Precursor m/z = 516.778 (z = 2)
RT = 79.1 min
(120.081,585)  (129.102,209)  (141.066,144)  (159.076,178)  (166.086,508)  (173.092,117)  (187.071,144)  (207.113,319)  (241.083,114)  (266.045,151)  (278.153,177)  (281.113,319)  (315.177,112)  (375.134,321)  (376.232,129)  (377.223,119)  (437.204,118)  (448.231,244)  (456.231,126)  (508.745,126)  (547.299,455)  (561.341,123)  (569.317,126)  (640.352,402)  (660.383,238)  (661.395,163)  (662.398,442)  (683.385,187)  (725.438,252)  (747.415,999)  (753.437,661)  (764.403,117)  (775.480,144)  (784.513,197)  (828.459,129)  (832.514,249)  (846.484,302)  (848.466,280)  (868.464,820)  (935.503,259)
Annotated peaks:
- 159.08: a2
- 187.07: b2
- 448.23: y3
- 547.30: y4
- 660.38: y5
- 747.42: y6
- 828.46: b8
- 846.48: y7
Top candidate: GEVSLVSRW 0.99
Mods: none | Chemical formula: C46H73N13O14 | Bond coverage: 6 of 8 | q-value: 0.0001 | Source protein: PGAP2-interacting protein (CWH43, Q9H720) | Species: Homo sapiens | Order taken from the database: G1-E2, S7-R8

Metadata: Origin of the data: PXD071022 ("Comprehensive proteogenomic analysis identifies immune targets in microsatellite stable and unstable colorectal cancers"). Sample organism: Homo sapiens. Conditions of this sample: material: primary tumor tissue (sigmoid colon); clinical group: colon adenocarcinoma; extract: HLA class I peptides (W6/32 immunoprecipitation). Protease treatment was omitted before the peptides were measured. The mass spectrometer was Orbitrap Ascend.